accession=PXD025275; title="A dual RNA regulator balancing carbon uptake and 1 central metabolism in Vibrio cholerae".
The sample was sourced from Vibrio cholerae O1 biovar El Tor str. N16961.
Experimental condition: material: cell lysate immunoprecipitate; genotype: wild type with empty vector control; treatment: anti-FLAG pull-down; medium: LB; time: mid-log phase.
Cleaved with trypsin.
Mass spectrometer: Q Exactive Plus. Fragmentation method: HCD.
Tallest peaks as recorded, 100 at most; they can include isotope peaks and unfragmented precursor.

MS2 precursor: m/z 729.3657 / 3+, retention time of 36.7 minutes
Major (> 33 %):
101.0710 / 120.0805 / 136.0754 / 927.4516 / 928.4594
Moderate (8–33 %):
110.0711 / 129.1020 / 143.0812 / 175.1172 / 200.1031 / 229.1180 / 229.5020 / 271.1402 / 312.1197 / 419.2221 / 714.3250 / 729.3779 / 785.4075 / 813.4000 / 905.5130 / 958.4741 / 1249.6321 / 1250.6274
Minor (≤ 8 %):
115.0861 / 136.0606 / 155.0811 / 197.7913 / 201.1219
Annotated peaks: 175.1172 is y1; 905.5130 is y7; 1249.6321 is y10; 958.4741 is y16^2+; 143.0812 is b2; 271.1402 is b3; 115.0861 is a2; 101.0710 is imm Q; 120.0805 is imm F; 1250.6274 is y10 13C
Peptide call: AAQAEFATFSQEQVDKIFR - 90%
Modifications: none
Elemental formula: C98H148N26O31
Mass error: -2.3 ppm
Bonds covered: 5 of 18
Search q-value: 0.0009
Species: Vibrio cholerae
Order not fixed by the main ion series: A4-F9, S10-E12, Q13-F18